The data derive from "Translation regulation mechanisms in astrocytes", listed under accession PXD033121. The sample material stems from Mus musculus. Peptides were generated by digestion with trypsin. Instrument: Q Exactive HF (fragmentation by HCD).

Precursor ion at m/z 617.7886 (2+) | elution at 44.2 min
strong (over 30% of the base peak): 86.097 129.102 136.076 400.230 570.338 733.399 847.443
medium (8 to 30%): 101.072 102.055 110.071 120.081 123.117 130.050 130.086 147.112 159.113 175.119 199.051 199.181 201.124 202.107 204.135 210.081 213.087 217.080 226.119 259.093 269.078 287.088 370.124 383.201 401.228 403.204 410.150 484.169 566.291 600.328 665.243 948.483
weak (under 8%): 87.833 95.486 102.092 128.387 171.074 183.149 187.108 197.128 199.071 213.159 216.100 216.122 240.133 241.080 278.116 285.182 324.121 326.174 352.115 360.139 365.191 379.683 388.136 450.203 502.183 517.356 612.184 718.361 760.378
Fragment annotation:
- 175.119: y1 +R
- 400.230: y3 +PQ
- 570.338: y5 +GI
- 733.399: y6 +Y
- 847.443: y7 +N
- 948.483: y8 +T
- 287.088: b2 +[+42.0106]-DE
- 388.136: b3 +T
- 502.183: b4 +N
- 665.243: b5 +Y
- 383.201: y3-NH3
- 269.078: b2-H2O
- 370.124: b3-H2O
- 484.169: b4-H2O
- 130.050: a1
- 259.093: a2
- 360.139: a3
- 216.100: int. TN
- 226.119: int. PQ
- 278.116: int. NY
- 86.097: imm. L/I
- 101.072: imm. Q
- 102.055: imm. E
- 136.076: imm. Y
Likeliest peptide: [+42.0106]-DETNYGIPQR
Assignment confidence: high, 85%
Also possible: something else (very low, 15%)
Mods: acetylation on the N-terminus
Explained intensity: 54%
Bonds covered: 6 of 9
Taxon: Mus musculus
Stretches of unproven order: D1-E2, G6-I7, P8-Q9